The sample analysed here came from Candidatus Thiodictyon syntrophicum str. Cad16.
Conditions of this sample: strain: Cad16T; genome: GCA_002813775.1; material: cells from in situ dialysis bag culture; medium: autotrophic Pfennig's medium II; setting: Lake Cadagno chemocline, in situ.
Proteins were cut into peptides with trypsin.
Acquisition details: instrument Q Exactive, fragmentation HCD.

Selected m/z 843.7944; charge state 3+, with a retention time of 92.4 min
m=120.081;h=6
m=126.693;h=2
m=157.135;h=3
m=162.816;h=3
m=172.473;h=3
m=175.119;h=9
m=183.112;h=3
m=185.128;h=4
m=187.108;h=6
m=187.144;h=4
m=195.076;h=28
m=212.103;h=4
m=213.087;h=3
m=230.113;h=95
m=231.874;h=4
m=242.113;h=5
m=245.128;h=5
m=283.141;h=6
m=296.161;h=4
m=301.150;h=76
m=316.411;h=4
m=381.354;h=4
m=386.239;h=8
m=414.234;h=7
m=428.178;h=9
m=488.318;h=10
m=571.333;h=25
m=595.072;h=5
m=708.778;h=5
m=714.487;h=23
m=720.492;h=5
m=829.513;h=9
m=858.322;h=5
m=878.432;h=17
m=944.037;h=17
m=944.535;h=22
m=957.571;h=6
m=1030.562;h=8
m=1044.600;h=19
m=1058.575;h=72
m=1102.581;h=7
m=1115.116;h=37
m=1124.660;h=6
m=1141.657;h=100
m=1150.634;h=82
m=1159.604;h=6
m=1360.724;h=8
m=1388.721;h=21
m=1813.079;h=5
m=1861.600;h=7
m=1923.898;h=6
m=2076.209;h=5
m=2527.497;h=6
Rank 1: TQAIGGDLFRDTLPSGADLITLVR, high, 90%
Monoisotopic mass: 2528.3599 Da; Explained intensity: 81%; Protein: CrtF (crtF, G5CKL6); Residues: 267-290; Measured neutral mass: 2528.361 Da
Peak identities:
m=120.081;h=6 = immonium F
m=126.693;h=2 = unassigned
m=157.135;h=3 = int. AI-CO
m=162.816;h=3 = unassigned
m=172.473;h=3 = unassigned
m=175.119;h=9 = y1
m=183.112;h=3 = unassigned
m=185.128;h=4 = int. AI
m=187.108;h=6 = unassigned
m=187.144;h=4 = unassigned
m=195.076;h=28 = unassigned
m=212.103;h=4 = b2-H2O
m=213.087;h=3 = b2-NH3
m=230.113;h=95 = b2
m=231.874;h=4 = unassigned
m=242.113;h=5 = int. PSG
m=245.128;h=5 = unassigned
m=283.141;h=6 = b3-H2O
m=296.161;h=4 = unassigned
m=301.150;h=76 = b3
m=316.411;h=4 = unassigned
m=381.354;h=4 = unassigned
m=386.239;h=8 = a4
m=414.234;h=7 = b4
m=428.178;h=9 = int. PSGAD
m=488.318;h=10 = y4
m=571.333;h=25 = y11^2
m=595.072;h=5 = unassigned
m=708.778;h=5 = unassigned
m=714.487;h=23 = y6
m=720.492;h=5 = unassigned
m=829.513;h=9 = y7
m=858.322;h=5 = unassigned
m=878.432;h=17 = unassigned
m=944.037;h=17 = y17^2
m=944.535;h=22 = y17^2 isotope
m=957.571;h=6 = y9
m=1030.562;h=8 = unassigned
m=1044.600;h=19 = y10
m=1058.575;h=72 = y20^2
m=1102.581;h=7 = unassigned
m=1115.116;h=37 = y21^2
m=1124.660;h=6 = unassigned
m=1141.657;h=100 = y11
m=1150.634;h=82 = y22^2
m=1159.604;h=6 = unassigned
m=1360.724;h=8 = a13
m=1388.721;h=21 = b13
m=1813.079;h=5 = unassigned
m=1861.600;h=7 = unassigned
m=1923.898;h=6 = unassigned
m=2076.209;h=5 = unassigned
m=2527.497;h=6 = unassigned